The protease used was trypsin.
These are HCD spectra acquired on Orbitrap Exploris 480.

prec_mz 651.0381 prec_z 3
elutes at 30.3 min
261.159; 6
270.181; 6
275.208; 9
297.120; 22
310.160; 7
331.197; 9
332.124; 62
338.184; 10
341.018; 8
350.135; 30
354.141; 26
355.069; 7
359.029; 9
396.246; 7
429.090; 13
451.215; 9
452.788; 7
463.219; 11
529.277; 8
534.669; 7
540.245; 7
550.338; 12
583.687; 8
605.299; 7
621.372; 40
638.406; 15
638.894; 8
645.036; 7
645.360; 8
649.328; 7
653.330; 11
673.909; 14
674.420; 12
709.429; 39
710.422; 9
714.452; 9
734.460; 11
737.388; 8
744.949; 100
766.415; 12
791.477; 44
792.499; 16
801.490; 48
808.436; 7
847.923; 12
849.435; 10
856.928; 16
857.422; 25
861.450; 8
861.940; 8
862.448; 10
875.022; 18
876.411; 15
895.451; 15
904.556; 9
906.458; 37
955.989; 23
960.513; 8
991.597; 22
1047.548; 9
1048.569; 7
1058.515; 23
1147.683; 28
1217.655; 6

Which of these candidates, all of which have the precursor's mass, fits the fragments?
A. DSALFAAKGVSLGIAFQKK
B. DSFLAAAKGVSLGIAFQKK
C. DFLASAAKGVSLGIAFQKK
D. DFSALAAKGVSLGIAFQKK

Select B (DSFLAAAKGVSLGIAFQKK).

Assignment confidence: very strong
Ions assigned: y15^2 (744.949), b3-H2O (332.124), y16^2 (801.490), y7 (791.477), y5 (621.372), y14^2 (709.429), b3 (350.135), y11 (1147.683), y9 (991.597), y17^2 (875.022), y13^2 (673.909), b16-NH3^2 (766.415), y4 (550.338), y6 (734.460), b4 (463.219), y8 (904.556), b11 (1047.548), y2 (275.208), parent-NH3^3 (645.360), b10 (960.513), y17^3 (583.687), b9 (861.450), y8^2 (452.788), b6 (605.299), parent-H2O^3 (645.036), y7^2 (396.246), int(FL) (261.159), b13 (1217.655)
Likely also present: MLYELLSDYR/2 at m/z 651.82, with y2 (338.184), y4 (540.245), y5 (653.330), y7 (895.451), y8 (1058.515)